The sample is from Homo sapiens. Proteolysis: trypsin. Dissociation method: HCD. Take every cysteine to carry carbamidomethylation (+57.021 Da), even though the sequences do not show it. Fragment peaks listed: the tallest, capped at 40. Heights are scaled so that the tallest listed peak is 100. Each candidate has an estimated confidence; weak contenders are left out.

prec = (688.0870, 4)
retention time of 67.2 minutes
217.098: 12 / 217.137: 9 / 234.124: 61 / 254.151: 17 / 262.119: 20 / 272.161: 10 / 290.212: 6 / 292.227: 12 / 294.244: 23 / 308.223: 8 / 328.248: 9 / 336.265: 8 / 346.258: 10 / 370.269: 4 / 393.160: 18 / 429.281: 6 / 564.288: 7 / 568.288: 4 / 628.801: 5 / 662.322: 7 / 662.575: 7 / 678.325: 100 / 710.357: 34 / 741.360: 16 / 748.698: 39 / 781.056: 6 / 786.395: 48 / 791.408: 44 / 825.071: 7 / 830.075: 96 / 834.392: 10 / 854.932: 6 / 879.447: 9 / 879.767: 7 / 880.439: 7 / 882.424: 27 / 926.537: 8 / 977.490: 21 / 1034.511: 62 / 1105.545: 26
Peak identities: 564.288 (y9++), 628.801 (y10++ +E), 741.360 (y12++ +PQ), 854.932 (y14++ +LN), 710.357 (y17+++ +TYR), 748.698 (y18+++ +D), 786.395 (y19+++ +I), 830.075 (y20+++ +M), 262.119 (b2 +NF), 393.160 (b3 +M), 834.392 (y7-NH3), 234.124 (a2)
Match: NFMIDTYRLNPQEYLTSTACRR, probability 90%
PTMs: only the fixed ones; Monoisotopic mass: 2748.3112 Da; Intensity explained: 43%; Cleavages seen: 8 of 21; Neutral mass: 2748.319 Da